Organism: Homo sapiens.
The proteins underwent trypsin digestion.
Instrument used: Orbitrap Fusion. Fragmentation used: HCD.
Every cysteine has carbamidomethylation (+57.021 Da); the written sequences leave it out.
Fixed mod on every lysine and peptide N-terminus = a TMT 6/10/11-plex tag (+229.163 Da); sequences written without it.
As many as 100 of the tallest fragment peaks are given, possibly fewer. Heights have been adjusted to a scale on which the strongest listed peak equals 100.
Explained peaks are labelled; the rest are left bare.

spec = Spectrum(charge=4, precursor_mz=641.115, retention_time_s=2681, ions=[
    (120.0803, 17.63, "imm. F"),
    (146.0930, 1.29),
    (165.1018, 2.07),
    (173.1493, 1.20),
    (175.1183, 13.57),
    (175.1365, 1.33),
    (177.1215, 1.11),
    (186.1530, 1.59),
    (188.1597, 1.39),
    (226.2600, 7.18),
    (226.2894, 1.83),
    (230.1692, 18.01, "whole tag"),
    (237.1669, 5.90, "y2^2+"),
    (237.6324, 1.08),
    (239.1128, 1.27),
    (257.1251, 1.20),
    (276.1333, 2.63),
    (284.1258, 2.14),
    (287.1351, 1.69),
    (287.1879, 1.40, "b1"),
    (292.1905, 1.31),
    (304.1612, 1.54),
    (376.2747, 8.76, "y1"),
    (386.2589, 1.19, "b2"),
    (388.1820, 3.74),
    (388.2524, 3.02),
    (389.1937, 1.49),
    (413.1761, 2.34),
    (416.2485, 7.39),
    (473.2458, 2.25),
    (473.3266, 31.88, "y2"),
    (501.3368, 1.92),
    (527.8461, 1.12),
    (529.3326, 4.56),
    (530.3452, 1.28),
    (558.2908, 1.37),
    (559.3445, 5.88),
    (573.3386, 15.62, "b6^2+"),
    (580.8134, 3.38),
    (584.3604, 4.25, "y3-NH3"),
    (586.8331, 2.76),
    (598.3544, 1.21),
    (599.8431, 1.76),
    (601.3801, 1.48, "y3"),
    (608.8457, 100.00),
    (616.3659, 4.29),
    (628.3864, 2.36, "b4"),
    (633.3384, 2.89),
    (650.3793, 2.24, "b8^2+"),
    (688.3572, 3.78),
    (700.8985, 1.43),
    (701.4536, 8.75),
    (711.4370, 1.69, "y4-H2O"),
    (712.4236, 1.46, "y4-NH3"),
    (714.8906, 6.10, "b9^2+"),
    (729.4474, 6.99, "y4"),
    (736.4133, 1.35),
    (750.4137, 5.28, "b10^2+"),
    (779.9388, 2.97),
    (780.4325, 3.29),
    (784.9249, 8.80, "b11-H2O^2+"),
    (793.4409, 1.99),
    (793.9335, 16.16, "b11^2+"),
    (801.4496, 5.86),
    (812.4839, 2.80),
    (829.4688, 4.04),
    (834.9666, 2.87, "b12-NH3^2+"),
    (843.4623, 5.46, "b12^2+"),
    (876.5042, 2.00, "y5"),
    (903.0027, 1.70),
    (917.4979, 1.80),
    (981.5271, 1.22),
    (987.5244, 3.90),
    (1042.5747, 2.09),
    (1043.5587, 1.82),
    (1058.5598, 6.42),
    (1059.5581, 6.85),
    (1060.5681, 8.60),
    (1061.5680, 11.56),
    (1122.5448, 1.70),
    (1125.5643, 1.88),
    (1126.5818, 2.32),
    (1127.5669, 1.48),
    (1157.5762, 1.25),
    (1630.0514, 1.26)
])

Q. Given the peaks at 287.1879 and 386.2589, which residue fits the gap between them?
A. The peaks are 99.0710 apart, matching valine (V) with residue mass 99.0684.

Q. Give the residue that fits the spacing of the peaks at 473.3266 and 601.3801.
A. Taking the difference yields 128.0535, in agreement with glutamine (Q), residue mass 128.0586.

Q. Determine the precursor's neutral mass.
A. By the relation M = (m/z − 1.00728) × 4, M is 2560.431 Da.

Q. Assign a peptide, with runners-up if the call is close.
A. GVLECKPGEASVFQQPK
P(correct): 99%

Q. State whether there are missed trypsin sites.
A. None were missed.

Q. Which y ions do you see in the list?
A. y1, y2, y3, y4 and y5.

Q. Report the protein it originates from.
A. Exocyst complex component 2 (EXOC2, Q96KP1), residues 634 to 650.

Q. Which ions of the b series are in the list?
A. b1, b2, b4, b6, b8, b9, b10, b11 and b12.